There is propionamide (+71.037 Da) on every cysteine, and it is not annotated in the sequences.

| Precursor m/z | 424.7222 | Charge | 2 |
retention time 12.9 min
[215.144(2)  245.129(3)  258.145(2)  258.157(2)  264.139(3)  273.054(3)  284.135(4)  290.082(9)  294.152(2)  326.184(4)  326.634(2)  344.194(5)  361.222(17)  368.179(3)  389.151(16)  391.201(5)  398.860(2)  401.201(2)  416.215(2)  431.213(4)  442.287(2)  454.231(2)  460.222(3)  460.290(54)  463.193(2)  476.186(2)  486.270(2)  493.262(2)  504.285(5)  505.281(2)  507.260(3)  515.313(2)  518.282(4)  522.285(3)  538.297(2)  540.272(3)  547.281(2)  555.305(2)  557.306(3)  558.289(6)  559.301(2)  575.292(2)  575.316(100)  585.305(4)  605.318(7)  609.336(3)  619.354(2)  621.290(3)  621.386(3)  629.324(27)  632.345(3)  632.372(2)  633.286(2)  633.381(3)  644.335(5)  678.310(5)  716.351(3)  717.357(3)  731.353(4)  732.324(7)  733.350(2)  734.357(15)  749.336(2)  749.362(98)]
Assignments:
| m/z | ion |
|---|---|
| 361.222 | y3 |
| 460.290 | y4 |
| 575.316 | y5 |
| 749.362 | y6 |
| 389.151 | b3 |
| 245.129 | y2-NH3 |
| 344.194 | y3-NH3 |
| 557.306 | y5-H2O |
| 558.289 | y5-NH3 |
| 731.353 | y6-H2O |
| 290.082 | CD internal |
Proposed peptide: VCDVVSR (prob. 98%)
Monoisotopic mass: 847.4222 Da; Error: +9.0 ppm; Intensity explained: 63%; Bonds covered: 4 of 6; Source protein: Guanine nucleotide-binding protein G(o) subunit alpha (GNAO1, P09471); Species: Homo sapiens; Observed mass: 847.430 Da

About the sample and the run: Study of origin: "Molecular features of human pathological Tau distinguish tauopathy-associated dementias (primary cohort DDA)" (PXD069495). Taxonomy: Homo sapiens. Recorded for this sample: material: cerebral cortex; clinical group: chronic traumatic encephalopathy; extract: sarkosyl-insoluble fraction. Protease for the digest: trypsin. Instrument: timsTOF Pro.